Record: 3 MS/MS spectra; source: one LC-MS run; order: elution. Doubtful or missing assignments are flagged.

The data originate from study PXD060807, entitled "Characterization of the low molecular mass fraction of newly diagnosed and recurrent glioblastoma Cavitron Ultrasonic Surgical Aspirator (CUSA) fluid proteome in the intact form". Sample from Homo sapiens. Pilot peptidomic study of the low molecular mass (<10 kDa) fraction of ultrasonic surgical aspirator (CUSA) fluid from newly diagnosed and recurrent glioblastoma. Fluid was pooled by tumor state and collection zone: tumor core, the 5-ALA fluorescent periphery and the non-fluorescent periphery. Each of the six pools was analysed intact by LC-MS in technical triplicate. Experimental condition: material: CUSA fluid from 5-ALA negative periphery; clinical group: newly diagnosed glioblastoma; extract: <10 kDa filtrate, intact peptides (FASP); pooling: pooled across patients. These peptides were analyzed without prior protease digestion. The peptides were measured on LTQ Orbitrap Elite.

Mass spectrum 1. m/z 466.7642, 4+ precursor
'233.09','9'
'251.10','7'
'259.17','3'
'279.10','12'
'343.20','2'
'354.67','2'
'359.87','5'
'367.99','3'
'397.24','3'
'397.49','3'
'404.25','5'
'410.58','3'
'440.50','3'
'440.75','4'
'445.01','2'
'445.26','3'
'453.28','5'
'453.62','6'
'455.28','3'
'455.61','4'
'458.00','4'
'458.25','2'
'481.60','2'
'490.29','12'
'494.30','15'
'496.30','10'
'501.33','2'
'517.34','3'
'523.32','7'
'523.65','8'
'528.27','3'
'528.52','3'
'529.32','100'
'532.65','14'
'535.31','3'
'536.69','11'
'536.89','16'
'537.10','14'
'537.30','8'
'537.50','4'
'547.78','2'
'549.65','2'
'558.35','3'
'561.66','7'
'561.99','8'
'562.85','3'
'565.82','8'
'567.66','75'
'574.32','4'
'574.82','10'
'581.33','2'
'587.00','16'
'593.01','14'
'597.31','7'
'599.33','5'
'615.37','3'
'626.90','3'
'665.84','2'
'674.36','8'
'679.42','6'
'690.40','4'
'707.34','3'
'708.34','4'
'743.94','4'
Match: YDVEKNNSRIKLGLKS
Confidence: 50%
Other possibilities: YDVEKNNSRIKLGIKS (50%)
Mass alone cannot separate the I and L versions.
Interpreted peaks, assuming the first: 404.25 y4, 517.34 y5, 259.17 y5++, 501.33 y9++, 558.35 y10++, 615.37 y11++, 410.58 y11+++, 679.42 y12++, 453.28 y12+++, 743.94 y13++, 496.30 y13+++, 529.32 y14+++, 397.24 y14++++, 567.66 y15+++, 279.10 b2, 674.36 b11++, 587.00 b15+++, 665.84 b11-NH3++, 251.10 a2, 397.49 y14++++ 13C, 453.62 y12+++ 13C

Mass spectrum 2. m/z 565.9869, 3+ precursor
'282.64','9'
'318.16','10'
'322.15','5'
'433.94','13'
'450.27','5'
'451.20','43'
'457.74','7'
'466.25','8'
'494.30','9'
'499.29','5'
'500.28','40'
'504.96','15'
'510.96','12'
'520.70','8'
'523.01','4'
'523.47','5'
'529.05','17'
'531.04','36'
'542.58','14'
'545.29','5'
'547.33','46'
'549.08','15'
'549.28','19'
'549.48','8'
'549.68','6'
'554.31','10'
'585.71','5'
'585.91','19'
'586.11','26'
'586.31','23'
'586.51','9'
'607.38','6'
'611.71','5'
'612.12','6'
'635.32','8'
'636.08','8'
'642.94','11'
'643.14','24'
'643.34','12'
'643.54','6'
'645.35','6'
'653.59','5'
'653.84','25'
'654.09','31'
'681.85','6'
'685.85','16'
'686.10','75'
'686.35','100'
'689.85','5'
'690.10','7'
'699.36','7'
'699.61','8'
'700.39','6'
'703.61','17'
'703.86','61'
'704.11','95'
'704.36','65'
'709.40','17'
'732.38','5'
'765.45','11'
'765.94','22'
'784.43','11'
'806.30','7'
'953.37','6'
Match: KGFKGVDAQGTLSKIF
Confidence: 90%
Interpreted peaks: 494.30 y4, 607.38 y5, 765.45 y7, 784.43 y15++, 466.25 b9++, 545.29 b11++, 645.35 b13++, 709.40 b14++, 765.94 b15++, 457.74 b9-NH3++, 700.39 b14-H2O++

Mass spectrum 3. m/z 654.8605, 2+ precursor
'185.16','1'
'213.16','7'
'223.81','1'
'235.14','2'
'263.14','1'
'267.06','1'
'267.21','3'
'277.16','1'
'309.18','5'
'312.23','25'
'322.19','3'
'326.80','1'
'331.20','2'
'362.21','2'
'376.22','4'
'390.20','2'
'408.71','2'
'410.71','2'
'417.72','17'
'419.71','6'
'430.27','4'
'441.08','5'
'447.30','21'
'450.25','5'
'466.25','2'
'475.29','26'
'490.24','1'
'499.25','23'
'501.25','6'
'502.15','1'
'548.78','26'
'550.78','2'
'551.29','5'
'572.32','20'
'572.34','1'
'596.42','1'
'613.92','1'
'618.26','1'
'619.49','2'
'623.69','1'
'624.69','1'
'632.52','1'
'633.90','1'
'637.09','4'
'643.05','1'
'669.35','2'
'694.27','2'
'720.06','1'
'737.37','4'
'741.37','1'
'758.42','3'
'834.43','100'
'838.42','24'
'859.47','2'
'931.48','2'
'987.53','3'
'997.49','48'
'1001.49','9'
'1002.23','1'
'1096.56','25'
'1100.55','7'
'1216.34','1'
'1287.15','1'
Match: none found